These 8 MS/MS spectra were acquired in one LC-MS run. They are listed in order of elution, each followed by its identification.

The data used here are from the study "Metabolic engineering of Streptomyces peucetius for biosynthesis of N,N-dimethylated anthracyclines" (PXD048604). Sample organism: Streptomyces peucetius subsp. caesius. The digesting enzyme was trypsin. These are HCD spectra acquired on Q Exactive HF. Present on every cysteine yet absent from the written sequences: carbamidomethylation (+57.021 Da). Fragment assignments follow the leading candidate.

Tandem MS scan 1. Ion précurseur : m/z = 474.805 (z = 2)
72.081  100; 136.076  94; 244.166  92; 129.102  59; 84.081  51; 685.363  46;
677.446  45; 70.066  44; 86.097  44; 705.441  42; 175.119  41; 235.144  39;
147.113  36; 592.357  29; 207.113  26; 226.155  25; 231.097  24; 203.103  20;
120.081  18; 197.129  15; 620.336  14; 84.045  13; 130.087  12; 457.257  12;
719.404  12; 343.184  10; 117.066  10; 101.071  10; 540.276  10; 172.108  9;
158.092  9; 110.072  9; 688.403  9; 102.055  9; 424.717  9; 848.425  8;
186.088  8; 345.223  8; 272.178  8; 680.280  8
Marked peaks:
- immonium P, 70.066
- immonium V, 72.081
- immonium K-NH3, 84.081
- immonium L/I, 86.097
- y1-H2O+, 129.102
- y1-NH3+, 130.087
- y1+, 147.113
- y2-H2O+, 226.155
- y2+, 244.166
- b6+, 592.357
- a7+, 677.446
- b7-NH3+, 688.403
- b7+, 705.441
Leading candidate: RPVPAALPK [good]
Molecular formula: C44H77N13O10
Residues the ladder does not order: R1-A6

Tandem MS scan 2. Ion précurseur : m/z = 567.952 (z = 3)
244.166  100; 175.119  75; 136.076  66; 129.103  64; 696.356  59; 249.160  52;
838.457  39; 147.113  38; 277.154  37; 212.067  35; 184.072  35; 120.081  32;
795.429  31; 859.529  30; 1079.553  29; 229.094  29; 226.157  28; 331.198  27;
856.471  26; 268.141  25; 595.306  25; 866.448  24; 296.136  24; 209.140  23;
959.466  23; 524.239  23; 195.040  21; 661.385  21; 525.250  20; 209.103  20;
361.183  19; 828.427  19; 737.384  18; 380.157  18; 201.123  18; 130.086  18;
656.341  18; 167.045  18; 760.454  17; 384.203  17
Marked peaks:
- immonium F, 120.081
- y1-H2O+, 129.103
- y1-NH3+, 130.086
- immonium Y, 136.076
- y1+, 147.113
- int. VT, 201.123
- int. AH, 209.103
- b2-NH3+, 212.067
- y2-H2O+, 226.157
- b2+, 229.094
- y2+, 244.166
- int. SAH, 296.136
- y3+, 331.198
- int. HVF, 384.203
- y5+, 595.306
- y6+, 696.356
- y13++, 737.384
- y7+, 795.429
- y9+, 1079.553
Leading candidate: NNSAHVFHVTYTSPK [firm]
Molecular formula: C76H112N22O23
Residues the ladder does not order: S3-V6, F7-H8, Y11-T12

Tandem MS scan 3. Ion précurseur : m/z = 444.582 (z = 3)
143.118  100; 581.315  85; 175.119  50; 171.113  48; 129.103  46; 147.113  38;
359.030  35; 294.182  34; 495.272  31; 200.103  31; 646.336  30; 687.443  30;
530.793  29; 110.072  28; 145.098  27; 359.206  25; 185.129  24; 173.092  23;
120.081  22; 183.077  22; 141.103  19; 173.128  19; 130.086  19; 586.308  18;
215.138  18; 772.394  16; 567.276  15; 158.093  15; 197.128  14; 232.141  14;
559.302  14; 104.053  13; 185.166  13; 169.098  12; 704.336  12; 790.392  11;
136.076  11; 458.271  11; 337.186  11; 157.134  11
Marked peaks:
- a2+, 143.118
- y1-NH3+, 158.093
- b2+, 171.113
- y1+, 175.119
- y8++, 495.272
- y9++, 530.793
- y10++, 581.315
- y6-NH3+, 772.394
Leading candidate: AVTATVESLRER [good]
Molecular formula: C55H98N18O20
Residues the ladder does not order: A1-V2, T5-E11

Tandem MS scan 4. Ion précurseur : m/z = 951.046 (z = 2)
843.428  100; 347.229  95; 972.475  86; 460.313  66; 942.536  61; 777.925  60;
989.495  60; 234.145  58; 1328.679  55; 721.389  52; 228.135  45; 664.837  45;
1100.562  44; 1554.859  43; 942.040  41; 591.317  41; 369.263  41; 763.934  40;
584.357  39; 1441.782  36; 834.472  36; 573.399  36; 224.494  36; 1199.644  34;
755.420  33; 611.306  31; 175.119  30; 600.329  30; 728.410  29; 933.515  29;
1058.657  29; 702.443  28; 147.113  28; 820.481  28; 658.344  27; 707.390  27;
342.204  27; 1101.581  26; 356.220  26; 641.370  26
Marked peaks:
- y1+, 147.113
- y2+, 234.145
- int. VEL, 342.204
- y3+, 347.229
- int. ELL, 356.220
- b3+, 369.263
- y4+, 460.313
- y5+, 573.399
- b6+, 584.357
- b12-H2O++, 591.317
- b12++, 600.329
- b7+, 641.370
- b13++, 664.837
- y6+, 702.443
- b14++, 721.389
- b8+, 728.410
- b15++, 777.925
- b16++, 834.472
- b9+, 843.428
- parent-H2O++, 942.040
- parent-NH3++, 942.536
- b10+, 972.475
- y9+, 1058.657
- b11+, 1100.562
- b12+, 1199.644
- b13+, 1328.679
- b14+, 1441.782
- b15+, 1554.859
Leading candidate: RVIGSAGSDEKVELLLSK [firm]
Molecular formula: C82H145N23O28
Residues the ladder does not order: R1-I3, G4-A6

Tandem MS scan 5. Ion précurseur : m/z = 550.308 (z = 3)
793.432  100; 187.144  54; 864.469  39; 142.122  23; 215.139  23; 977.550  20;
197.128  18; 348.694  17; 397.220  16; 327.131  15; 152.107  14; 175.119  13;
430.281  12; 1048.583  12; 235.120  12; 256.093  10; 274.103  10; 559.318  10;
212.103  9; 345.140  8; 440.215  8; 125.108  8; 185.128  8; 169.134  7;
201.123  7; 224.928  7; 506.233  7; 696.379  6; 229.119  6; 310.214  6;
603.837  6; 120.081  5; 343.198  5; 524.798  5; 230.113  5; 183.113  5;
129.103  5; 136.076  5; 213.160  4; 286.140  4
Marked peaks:
- y1+, 175.119
- int. AL, 185.128
- a2+, 187.144
- b2-H2O+, 197.128
- int. LD-CO, 201.123
- int. GTA-H2O, 212.103
- b2+, 215.139
- int. LD, 229.119
- int. GTA, 230.113
- int. PH, 235.120
- int. DGT-H2O, 256.093
- int. DGT, 274.103
- int. LDG, 286.140
- b3-H2O+, 310.214
- int. GTAL, 343.198
- int. DGTA, 345.140
- y6++, 348.694
- y7++, 397.220
- y4+, 430.281
- int. PHEAA, 506.233
- y10++, 524.798
- y5+, 559.318
- y12++, 603.837
- y6+, 696.379
- y7+, 793.432
- y8+, 864.469
- y9+, 977.550
- y10+, 1048.583
Leading candidate: LTLDGTALAPHEAAIR [firm]
Molecular formula: C72H121N21O23
Residues the ladder does not order: L1-T2, L3-D4, G5-T6, A13-I15

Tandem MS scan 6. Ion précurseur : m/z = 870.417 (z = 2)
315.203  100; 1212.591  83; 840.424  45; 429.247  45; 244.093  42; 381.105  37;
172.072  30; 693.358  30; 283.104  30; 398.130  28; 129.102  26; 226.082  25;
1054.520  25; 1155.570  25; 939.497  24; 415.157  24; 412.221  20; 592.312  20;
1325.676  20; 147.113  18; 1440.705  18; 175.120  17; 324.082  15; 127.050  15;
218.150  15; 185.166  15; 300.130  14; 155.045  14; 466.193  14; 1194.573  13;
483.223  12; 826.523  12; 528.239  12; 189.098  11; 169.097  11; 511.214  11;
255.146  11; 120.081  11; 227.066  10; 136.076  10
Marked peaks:
- immonium F, 120.081
- y1-H2O+, 129.102
- immonium Y, 136.076
- y1+, 147.113
- b2-NH3+, 155.045
- int. PA, 169.097
- b2+, 172.072
- y2+, 218.150
- int. QD, 244.093
- b3-NH3+, 283.104
- b3+, 300.130
- y3+, 315.203
- b4-NH3+, 398.130
- y4-NH3+, 412.221
- b4+, 415.157
- y4+, 429.247
- b5-NH3+, 511.214
- b5+, 528.239
- y5+, 592.312
- y6+, 693.358
- y7+, 840.424
- y8+, 939.497
- y9+, 1054.520
- y10+, 1155.570
- y11-H2O+, 1194.573
- y11+, 1212.591
- y12+, 1325.676
- y13+, 1440.705
Leading candidate: GNQDLGTDVFTYNPAK [firm]
Molecular formula: C76H114N20O27
Residues the ladder does not order: G1-N2

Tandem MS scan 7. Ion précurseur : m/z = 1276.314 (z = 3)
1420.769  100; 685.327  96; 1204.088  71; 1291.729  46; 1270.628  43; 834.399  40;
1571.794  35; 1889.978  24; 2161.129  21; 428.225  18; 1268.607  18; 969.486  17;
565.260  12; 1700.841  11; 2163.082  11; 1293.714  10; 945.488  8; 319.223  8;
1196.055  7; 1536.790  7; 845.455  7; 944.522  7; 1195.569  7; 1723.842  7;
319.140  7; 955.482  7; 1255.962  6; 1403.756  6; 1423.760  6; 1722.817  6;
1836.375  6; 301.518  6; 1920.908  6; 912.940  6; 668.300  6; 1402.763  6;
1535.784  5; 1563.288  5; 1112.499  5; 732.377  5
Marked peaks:
- b4+, 428.225
- b11++, 565.260
- b7-NH3+, 668.300
- b7+, 685.327
- y6+, 732.377
- y7+, 845.455
- b19++, 912.940
- y8+, 944.522
- y16++, 945.488
- b20++, 969.486
- b11-NH3+, 1112.499
- b24-NH3++, 1195.569
- b24++, 1204.088
- b25++, 1268.607
- parent-NH3+++, 1270.628
- y11+, 1291.729
- y12-H2O+, 1402.763
- y12-NH3+, 1403.756
- y12+, 1420.769
- y13+, 1535.784
- y13+ isotope, 1536.790
- y29-NH3++, 1563.288
- y29++, 1571.794
- y16+, 1889.978
- b20-NH3+, 1920.908
- y19+, 2161.129
Leading candidate: RAAEAADCAGRPLAAANSALPWADEPHLVLWQAATR [good]
Molecular formula: C167H260N52O50S
Residues the ladder does not order: R1-E4, A5-D7, C8-R11, P12-N17, S18-A19, P21-A23, P26-L28, W31-R36

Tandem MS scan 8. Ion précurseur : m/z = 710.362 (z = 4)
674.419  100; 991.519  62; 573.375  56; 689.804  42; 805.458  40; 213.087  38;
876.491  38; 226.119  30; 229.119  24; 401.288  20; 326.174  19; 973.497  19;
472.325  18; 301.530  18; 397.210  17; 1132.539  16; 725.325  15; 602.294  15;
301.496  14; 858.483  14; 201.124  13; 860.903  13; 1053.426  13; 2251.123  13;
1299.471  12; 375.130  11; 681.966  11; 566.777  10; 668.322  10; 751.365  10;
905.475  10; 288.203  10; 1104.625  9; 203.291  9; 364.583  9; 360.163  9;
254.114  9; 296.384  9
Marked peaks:
- int. DL-CO, 201.124
- int. PD, 213.087
- b3-H2O+, 226.119
- int. DL, 229.119
- y2+, 288.203
- int. QMD, 375.130
- int. APDL, 397.210
- y3+, 401.288
- y4+, 472.325
- y5+, 573.375
- y6+, 674.419
- b8-H2O+, 751.365
- y7+, 805.458
- y8-H2O+, 858.483
- y8+, 876.491
- y9-H2O+, 973.497
- y9+, 991.519
- y10+, 1104.625
Leading candidate: ATAPDLAEAAGHAAQMDLLDAMTTALLR [good]
Molecular formula: C120H200N34O41S2
Residues the ladder does not order: A1-L18, L27-R28